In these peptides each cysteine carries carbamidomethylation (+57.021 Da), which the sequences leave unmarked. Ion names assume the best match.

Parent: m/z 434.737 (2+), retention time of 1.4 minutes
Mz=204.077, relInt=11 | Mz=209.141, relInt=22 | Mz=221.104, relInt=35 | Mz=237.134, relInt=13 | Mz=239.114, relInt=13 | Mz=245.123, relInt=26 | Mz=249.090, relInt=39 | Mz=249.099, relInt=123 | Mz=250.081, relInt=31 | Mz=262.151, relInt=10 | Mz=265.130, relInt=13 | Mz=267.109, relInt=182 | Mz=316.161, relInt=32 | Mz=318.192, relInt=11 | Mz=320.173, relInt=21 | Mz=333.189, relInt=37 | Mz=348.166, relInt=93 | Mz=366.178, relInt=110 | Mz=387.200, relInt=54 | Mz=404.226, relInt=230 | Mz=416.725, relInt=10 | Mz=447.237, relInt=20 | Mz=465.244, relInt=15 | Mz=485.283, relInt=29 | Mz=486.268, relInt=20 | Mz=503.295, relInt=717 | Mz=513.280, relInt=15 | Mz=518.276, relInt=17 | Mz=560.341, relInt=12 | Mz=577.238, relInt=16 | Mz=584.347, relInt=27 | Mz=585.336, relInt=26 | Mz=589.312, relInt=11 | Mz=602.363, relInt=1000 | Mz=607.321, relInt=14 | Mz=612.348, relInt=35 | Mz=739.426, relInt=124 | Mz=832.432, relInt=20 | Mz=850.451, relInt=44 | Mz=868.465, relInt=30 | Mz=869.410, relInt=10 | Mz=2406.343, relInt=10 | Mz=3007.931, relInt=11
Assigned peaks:
y2	262.151
y3	333.189
y4	404.226
y5	503.295
y6	602.363
y7	739.426
b2	267.109
b3	366.178
b4	465.244
b6	607.321
y2-NH3	245.123
y3-NH3	316.161
y4-NH3	387.200
y5-H2O	485.283
y5-NH3	486.268
y6-H2O	584.347
y6-NH3	585.336
b2-H2O	249.099
b3-H2O	348.166
b4-H2O	447.237
b5-H2O	518.276
b6-H2O	589.312
a2	239.114
p	868.465
int. HV-CO	209.141
int. HV	237.134
ID: EHVVAASR, 99%
Modifications: none | Monoisotopic mass: 867.4563 Da | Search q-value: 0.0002 | Precursor neutral mass: 867.459 Da | Order taken from the database: S7-R8

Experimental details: Taxonomy: Adineta vaga. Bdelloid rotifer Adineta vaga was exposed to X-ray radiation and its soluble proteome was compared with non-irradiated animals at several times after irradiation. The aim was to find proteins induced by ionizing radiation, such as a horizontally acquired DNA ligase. Experimental condition: material: whole animal soluble protein extract. Protease: trypsin. These spectra were measured on timsTOF Pro.